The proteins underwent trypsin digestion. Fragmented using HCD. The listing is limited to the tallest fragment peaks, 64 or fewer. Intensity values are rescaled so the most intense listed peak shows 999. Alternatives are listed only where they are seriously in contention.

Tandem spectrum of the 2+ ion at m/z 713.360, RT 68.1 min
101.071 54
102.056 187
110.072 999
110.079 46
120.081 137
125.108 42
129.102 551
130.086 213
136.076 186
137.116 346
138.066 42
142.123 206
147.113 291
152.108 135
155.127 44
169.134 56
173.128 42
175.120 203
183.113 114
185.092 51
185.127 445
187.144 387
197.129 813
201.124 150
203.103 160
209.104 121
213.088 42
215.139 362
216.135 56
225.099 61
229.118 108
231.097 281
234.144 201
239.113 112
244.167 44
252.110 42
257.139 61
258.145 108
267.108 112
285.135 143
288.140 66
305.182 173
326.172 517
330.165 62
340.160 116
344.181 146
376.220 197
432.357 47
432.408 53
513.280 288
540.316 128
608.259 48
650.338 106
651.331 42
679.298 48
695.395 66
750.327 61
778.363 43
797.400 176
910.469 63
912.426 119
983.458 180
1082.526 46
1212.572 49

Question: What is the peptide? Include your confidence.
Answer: LTEVADFHHAASK
Reliability: 99%

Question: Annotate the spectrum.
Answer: imm E = 102.056 | imm H = 110.072 | imm F = 120.081 | y(1)-H2O = 129.102 | y(1)-NH3 = 130.086 | y(1) = 147.113 | a(2) = 187.144 | b(2)-H2O = 197.129 | int EV-CO = 201.124 | int TE-CO = 203.103 | int HA = 209.104 | int TE-H2O = 213.088 | b(2) = 215.139 | y(2)-H2O = 216.135 | int EV = 229.118 | int TE = 231.097 | y(2) = 234.144 | int FH-CO = 257.139 | int FH = 285.135 | y(3) = 305.182 | b(3)-H2O = 326.172 | int TEV = 330.165 | b(3) = 344.181 | y(4) = 376.220 | y(5) = 513.280 | y(6) = 650.338 | y(7) = 797.400 | y(8) = 912.426 | y(9) = 983.458 | y(10) = 1082.526

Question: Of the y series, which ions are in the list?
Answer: y1, y2, y3, y4, y5, y6, y7, y8, y9 and y10.

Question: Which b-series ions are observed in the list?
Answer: b2 and b3.

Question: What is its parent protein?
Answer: Ectopic P granules protein 5 homolog (EPG5, Q9HCE0), residues 1356 to 1368.